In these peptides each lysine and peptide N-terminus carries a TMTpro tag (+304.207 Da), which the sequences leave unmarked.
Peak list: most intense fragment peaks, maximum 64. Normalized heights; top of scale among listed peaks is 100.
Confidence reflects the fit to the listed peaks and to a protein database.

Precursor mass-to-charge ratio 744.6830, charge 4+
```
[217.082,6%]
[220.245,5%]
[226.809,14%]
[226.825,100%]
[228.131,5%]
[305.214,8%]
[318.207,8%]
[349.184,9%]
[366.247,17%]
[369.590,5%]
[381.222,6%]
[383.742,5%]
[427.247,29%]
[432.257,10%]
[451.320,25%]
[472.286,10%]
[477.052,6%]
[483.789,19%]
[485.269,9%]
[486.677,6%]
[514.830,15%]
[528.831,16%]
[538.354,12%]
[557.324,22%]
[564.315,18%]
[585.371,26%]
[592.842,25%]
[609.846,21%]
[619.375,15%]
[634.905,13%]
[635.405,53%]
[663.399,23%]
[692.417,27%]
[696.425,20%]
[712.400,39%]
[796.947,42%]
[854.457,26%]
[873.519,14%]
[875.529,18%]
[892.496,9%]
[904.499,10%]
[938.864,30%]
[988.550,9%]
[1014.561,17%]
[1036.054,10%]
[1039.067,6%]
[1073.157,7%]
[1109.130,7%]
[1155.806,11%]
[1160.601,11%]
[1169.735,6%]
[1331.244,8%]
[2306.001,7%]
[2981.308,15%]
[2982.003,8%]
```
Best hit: RANIPSILVN(+0.98)KGDVIQVAESSR
Estimated confidence: fairly high
Mods: deamidation on N10; Formula: C117[13C]14H225N33[15N]4O40; Calculated monoisotopic mass: 2974.7061 Da; Precursor mass error: -1.1 ppm; Share of listed intensity explained: 28%; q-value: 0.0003; Species: Bdellovibrio bacteriovorus; Observed mass: 2974.703 Da; Stretches of unproven order: R1-I4, P5-S6, G12-D13, I15-E19, S20-R22
Peaks accounted for:
- 305.214: tag ion
- 349.184: y3
- 472.286: b6^2+
- 528.831: b7^2+
- 585.371: b8^2+
- 634.905: b9^2+
- 663.399: b13^3+
- 692.417: b10^2+
- 696.425: b14^3+
- 796.947: y12^2+
- 854.457: y13^2+
- 988.550: y9
- 1109.130: y18^2+
- 1160.601: y11
- 1169.735: b8

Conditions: The enzyme used for digestion was trypsin. The spectra were recorded on Orbitrap Fusion Lumos.